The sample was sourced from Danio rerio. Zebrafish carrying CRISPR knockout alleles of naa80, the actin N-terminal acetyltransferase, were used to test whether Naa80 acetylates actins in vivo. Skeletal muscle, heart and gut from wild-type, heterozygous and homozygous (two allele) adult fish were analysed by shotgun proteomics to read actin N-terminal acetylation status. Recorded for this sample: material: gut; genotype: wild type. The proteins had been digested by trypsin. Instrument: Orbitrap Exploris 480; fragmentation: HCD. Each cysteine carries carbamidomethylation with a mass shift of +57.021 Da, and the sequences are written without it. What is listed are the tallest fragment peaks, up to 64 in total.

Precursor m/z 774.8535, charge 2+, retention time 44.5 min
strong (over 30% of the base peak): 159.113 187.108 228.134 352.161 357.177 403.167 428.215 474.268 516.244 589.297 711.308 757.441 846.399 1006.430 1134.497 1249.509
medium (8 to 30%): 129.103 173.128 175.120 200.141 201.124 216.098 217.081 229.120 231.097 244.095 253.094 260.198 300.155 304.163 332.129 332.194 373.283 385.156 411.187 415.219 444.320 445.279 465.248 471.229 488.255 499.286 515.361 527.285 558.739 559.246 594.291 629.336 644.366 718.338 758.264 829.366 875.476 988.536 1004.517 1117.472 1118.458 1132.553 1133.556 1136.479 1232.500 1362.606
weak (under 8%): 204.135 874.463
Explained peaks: y1+ = 175.120, y2+ = 304.163, y4+ = 474.268, y5+ = 589.297, y6+ = 718.338, y7+ = 846.399, y8+ = 1006.430, y9+ = 1134.497, y10+ = 1249.509, y11+ = 1362.606, b2+ = 187.108, b4+ = 415.219, y7-NH3+ = 829.366, y9-NH3+ = 1117.472, y9-H2O++ = 558.739, y10-NH3+ = 1232.500, a2+ = 159.113, int ID-CO = 201.124, int DQ-CO = 216.098, int ID = 229.120, int DQ = 244.095, int GIE = 300.155, int IDQ = 357.177
Putative IDs:
#1 SVIDQCQEDGIER [99%]
Modified residues: only the fixed ones
Molecular formula: C61H101N19O26S
Calculated monoisotopic mass: 1547.6886 Da
Intensity explained: 48%
Bonds covered: 10 of 12
Neutral mass: 1547.692 Da
Residues the ladder does not order: S1-V2, G10-I11